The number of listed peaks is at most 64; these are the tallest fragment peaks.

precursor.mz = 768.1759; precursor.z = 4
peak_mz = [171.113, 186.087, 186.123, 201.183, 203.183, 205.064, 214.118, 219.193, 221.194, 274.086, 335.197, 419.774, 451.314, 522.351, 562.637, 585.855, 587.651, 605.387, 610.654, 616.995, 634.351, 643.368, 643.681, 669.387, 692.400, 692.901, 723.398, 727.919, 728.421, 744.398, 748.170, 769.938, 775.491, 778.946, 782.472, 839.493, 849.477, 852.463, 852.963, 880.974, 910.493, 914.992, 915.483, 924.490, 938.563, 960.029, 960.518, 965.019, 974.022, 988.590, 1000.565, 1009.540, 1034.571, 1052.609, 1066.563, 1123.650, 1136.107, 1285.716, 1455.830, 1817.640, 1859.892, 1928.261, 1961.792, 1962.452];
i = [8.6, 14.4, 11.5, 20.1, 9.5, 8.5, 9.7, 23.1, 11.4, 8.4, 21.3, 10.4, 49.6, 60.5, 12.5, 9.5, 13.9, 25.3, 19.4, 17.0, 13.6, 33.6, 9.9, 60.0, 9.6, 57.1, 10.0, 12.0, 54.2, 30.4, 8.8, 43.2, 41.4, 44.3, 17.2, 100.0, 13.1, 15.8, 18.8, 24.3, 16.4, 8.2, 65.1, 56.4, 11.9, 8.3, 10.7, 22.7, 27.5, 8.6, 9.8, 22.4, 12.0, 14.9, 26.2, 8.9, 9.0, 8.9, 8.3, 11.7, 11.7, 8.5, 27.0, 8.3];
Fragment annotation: {"int. VA": 171.113, "int. GQ": 186.087, "int. NV-CO": 186.123, "int. M[+15.9949]G": 205.064, "int. NV": 214.118, "y_3++": 335.197, "y_1": 451.314, "y_2": 522.351, "b_5++": 585.855, "y_3-CH4SO": 605.387, "b_6++": 643.368, "y_3": 669.387, "b_7++": 692.901, "b_8++": 728.421, "b_9-H2O++": 769.938, "y_5-CH4SO": 775.491, "b_9++": 778.946, "y_4": 782.472, "y_5": 839.493, "b_10++": 852.463, "b_10++ 13C": 852.963, "b_11++": 880.974, "b_12-H2O++": 915.483, "b_12++": 924.490, "y_6": 938.563, "b_13-H2O++": 965.019, "b_13++": 974.022, "b_14++": 1009.540, "y_7": 1052.609, "b_15++": 1066.563, "y_8": 1123.650, "b_6": 1285.716, "b_8": 1455.830}
Peptide call: [+304.2054]-TK[+304.2054]GQFDVATM[+15.9949]GSVANVGLM[+15.9949]AK[+304.2054]
Conf.: 99%
Modified residues: an iTRAQ 8-plex tag on the N-terminus, an iTRAQ 8-plex tag on K2, oxidation on M10, oxidation on M19 and an iTRAQ 8-plex tag on K21
Chemical formula: C112[13C]21H225N34[15N]3O40S2
Theoretical neutral mass: 3068.6767 Da
Mass error: -0.7 ppm
Matched intensity: 71%
Bonds covered: 16 of 20
Precursor neutral mass: 3068.674 Da
Stretches of unproven order: T1-F5

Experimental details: The sample comes from Phaeodactylum tricornutum. Recorded for this sample: material: cells; fraction: fraction 3. Run on LTQ Orbitrap Velos.